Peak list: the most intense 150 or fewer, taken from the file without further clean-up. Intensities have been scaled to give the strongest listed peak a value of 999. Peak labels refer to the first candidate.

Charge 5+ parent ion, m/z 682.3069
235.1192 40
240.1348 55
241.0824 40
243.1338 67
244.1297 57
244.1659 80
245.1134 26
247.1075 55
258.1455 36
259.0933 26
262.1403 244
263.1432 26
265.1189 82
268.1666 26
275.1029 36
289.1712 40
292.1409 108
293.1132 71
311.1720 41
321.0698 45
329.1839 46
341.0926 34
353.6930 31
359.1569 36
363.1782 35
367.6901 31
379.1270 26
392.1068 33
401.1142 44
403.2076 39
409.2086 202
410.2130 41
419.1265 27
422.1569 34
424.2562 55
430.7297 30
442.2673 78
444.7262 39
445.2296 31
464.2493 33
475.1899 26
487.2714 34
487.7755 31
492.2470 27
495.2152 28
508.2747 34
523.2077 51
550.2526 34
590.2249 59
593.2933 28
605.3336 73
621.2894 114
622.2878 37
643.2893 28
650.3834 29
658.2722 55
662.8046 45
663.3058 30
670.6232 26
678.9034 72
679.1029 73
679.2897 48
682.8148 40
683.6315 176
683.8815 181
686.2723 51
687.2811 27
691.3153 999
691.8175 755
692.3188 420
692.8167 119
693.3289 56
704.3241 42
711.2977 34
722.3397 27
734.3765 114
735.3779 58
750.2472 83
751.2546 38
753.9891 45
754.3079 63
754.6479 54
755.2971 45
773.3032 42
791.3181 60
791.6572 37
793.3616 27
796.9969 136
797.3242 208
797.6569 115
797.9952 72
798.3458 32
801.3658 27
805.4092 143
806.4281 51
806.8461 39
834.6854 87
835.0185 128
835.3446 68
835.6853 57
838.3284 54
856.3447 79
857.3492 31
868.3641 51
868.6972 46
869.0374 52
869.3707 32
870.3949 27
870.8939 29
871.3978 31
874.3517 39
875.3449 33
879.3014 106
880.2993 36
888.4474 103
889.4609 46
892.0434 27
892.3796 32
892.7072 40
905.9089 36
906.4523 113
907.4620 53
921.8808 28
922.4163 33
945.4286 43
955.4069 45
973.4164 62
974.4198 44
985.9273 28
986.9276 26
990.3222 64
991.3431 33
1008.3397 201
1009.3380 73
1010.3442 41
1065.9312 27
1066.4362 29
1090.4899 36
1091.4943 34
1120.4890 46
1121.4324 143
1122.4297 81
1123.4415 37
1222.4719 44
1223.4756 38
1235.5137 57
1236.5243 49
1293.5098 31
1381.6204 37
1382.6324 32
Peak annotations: 691.3153: y11++, 691.8175: y11++ isotope, 692.3188: y11++ 2nd isotope, 262.1403: y2, 797.3242: y19+++ isotope, 409.2086: y3, 1121.4324: y18-H2O++, 805.4092: b7, 796.9969: y19+++, 835.0185: y20+++ isotope, 692.8167: y11++ 3rd isotope, 797.6569: y19+++ 2nd isotope, 734.3765: b6, 906.4523: b8, 292.1409: int PH[Carbamidomethyl], 888.4474: b8-H2O, 834.6854: y20+++, 265.1189: int EY-CO, 442.2673: b4, 605.3336: b5, 679.1029: prec-NH3^5 isotope, 797.9952: y19+++ 3rd isotope, 678.9034: prec-NH3^5, 293.1132: int EY, 243.1338: int LE, 735.3779: b6 isotope, 244.1297: y2-H2O, 240.1348: int KE-H2O, 424.2562: b4-H2O, 907.4620: b8 isotope, 869.0374: y21+++ 2nd isotope, 523.2077: int PH[Carbamidomethyl]AC[Carbamidomethyl], 868.3641: y21+++, 686.2723: int PH[Carbamidomethyl]AC[Carbamidomethyl]Y, 329.1839: int AKE, 868.6972: y21+++ isotope, 753.9891: y18+++, 321.0698: int C[Carbamidomethyl]C[Carbamidomethyl], 401.1142: int EEC[Carbamidomethyl]-H2O, 773.3032: int PH[Carbamidomethyl]AC[Carbamidomethyl]YS, 410.2130: y3 isotope, 311.1720: int AKE-H2O, 892.7072: y22+++ 2nd isotope, 241.0824: int EE-H2O, 444.7262: b8-H2O++, 403.2076: b7++, 1381.6204: y11, 1090.4899: y9, 258.1455: int KE, 359.1569: int KDD, 275.1029: int EY-H2O, 905.9089: y15++, 363.1782: int PH[Carbamidomethyl]A, 508.2747: y4, 1091.4943: y9 isotope, 550.2526: int KEYE, 422.1569: int EYE, 392.1068: int C[Carbamidomethyl]C[Carbamidomethyl]A, 1382.6324: y11 isotope, 869.3707: y21+++ 3rd isotope, 892.3796: y22+++ isotope, 367.6901: b6++, 1293.5098: y21-NH3++, 445.2296: b8-H2O++ isotope, 871.3978: y14++ 2nd isotope, 870.8939: y14++ isotope, 1066.4362: y17++ isotope, 985.9273: y16++, 419.1265: int EEC[Carbamidomethyl], 687.2811: int PH[Carbamidomethyl]AC[Carbamidomethyl]Y isotope, 492.2470: int AKEY, 892.0434: y22+++, 870.3949: y14++, 1065.9312: y17++, 245.1134: y2-NH3, 259.0933: int EE, 263.1432: y2 isotope
Peptide candidates:
- LAKEYEATLEEC[Carbamidomethyl]C[Carbamidomethyl]AKDDPH[Carbamidomethyl]AC[Carbamidomethyl]YSTVFDK (confidence 70%)
Observed mass: 3406.498 Da

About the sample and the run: organism=Bos taurus. Sample details: material: commercial serum albumin preparation; commercial source: VWR; extract: reduced, carbamidomethylated, trypsin digest. Proteolytic enzyme: trypsin. The instrument was Q Exactive, and the fragmentation method was HCD.